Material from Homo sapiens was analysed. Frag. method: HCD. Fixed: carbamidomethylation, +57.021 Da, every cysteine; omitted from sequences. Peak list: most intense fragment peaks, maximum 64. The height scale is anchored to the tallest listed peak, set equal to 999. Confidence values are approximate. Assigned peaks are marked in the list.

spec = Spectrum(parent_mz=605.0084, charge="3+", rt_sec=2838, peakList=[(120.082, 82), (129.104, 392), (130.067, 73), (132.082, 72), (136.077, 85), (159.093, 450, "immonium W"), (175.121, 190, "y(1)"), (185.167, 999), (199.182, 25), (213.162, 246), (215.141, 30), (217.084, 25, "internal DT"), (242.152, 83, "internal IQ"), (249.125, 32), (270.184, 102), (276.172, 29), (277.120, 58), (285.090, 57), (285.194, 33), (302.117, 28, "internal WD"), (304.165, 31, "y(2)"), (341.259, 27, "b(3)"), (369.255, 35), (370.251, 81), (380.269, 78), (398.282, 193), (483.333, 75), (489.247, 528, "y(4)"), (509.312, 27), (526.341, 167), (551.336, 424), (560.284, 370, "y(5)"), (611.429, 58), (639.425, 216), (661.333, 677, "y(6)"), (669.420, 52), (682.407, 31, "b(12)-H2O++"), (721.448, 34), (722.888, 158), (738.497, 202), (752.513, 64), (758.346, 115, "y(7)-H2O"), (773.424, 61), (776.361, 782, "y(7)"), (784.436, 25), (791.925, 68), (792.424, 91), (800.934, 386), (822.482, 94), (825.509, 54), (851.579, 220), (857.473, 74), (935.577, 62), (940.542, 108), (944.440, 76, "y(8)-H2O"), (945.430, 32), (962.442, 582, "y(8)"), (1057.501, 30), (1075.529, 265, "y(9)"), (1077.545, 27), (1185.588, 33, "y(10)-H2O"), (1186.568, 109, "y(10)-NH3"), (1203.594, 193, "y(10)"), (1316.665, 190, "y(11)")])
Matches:
* IKVRIQIWDTAGQER (0.80)
* IVKRIQIWDTAGQER (0.15)